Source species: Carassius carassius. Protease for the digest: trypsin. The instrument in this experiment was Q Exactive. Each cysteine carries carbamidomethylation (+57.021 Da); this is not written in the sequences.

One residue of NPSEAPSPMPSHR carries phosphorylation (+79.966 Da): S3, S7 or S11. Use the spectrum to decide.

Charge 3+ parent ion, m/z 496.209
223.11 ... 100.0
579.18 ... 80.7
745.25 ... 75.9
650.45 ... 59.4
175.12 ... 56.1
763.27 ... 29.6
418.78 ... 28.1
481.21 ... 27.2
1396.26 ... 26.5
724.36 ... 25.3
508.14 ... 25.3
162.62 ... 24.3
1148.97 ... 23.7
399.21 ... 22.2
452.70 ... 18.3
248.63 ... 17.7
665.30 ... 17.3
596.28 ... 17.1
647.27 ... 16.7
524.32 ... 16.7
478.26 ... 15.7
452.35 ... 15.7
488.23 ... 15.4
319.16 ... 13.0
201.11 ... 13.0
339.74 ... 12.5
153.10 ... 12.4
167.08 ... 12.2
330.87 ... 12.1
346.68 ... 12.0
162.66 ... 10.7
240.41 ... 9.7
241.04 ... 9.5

The site that agrees with b4 at 508.14 and b5 at 579.18 is S3 and not S7. Looking at b5 at 579.18, y6 at 724.36 and b7 at 763.27, the match is with S3, not with S11. Site = S3; peptide = NPS(ph)EAPSPMPSHR.

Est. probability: 0.85
Alternatives: NPSEAPS(ph)PMPSHR, probability 0.15
What each peak is (first sequence): b5 (579.18), b7-H2O (745.25), y1 (175.12), b7 (763.27), b5-H3PO4 (481.21), y6 (724.36), b4 (508.14), y3 (399.21), y4++ (248.63), b7-H3PO4 (665.30)